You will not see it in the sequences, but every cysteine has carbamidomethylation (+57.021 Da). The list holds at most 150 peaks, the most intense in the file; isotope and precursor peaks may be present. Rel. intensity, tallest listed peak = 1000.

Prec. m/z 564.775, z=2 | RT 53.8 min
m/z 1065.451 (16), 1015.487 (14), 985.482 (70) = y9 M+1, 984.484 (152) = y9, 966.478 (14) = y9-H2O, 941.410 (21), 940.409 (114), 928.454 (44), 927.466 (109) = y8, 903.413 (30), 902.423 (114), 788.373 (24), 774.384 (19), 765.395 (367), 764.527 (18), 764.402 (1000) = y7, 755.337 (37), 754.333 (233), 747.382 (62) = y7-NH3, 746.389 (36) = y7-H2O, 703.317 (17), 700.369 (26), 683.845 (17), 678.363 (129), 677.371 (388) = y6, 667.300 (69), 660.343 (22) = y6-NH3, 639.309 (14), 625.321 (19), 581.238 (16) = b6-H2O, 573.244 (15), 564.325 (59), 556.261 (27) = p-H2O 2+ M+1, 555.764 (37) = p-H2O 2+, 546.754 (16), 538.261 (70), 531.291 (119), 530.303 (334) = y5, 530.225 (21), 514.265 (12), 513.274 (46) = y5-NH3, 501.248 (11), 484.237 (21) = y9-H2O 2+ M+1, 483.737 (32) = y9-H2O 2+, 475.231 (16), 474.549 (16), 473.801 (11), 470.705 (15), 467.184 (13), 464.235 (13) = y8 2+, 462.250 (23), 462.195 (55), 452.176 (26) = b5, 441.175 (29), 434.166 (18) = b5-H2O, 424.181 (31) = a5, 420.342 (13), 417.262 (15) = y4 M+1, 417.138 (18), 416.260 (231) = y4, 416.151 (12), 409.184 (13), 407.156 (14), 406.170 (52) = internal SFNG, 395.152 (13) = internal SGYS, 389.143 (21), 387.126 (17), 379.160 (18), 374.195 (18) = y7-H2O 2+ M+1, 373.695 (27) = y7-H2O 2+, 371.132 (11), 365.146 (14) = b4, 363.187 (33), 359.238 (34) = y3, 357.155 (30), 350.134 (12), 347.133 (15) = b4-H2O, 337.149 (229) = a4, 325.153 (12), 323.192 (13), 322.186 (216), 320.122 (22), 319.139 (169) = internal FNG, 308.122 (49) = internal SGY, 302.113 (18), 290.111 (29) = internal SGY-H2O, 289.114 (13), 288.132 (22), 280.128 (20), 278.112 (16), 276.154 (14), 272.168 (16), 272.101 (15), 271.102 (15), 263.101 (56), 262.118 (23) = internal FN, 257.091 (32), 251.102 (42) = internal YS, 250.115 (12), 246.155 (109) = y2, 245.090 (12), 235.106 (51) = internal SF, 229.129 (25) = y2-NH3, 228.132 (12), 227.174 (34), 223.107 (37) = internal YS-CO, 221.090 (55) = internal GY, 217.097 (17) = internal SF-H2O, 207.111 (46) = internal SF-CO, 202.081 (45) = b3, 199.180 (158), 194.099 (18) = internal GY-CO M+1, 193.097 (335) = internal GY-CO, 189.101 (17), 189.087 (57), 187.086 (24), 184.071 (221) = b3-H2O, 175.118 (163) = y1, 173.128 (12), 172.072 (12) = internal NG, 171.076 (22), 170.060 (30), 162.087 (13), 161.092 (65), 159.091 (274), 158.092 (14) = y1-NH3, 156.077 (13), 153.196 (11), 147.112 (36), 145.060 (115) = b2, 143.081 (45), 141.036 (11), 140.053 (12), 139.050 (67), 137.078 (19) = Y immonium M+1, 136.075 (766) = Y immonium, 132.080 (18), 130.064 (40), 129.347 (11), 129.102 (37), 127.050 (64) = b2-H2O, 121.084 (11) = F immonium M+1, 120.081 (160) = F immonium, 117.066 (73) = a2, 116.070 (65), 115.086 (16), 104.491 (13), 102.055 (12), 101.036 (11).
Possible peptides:
#1 GSGYSFNGIAR (0.99)
Modified residues: none
Elemental formula: C49H73N15O16
Monoisotopic mass: 1127.5360 Da
Share of listed intensity explained: 61%
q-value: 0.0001
Stretches of unproven order: G1-S2
Looks chimeric with: LINYYVSEK, 2+, precursor 564.80. Ions: y1 at 147.112, b2 at 227.174, y2 at 276.154, y3 at 363.187, y4 at 462.250, y5 at 625.321, y7 at 902.423

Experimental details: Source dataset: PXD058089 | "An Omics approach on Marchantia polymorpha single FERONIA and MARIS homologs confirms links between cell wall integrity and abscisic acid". Material from Marchantia polymorpha was analysed. Sample conditions: run type: fraction series; material: thallus with rhizoids; pooled conditions: Tak-1, Tak-2, Mpfer-1, Mpmri-1; extract: strong cation exchange fractionation; fraction: SCX fraction 7. enzyme=trypsin. The instrument was Q Exactive Plus, and the fragmentation method was HCD.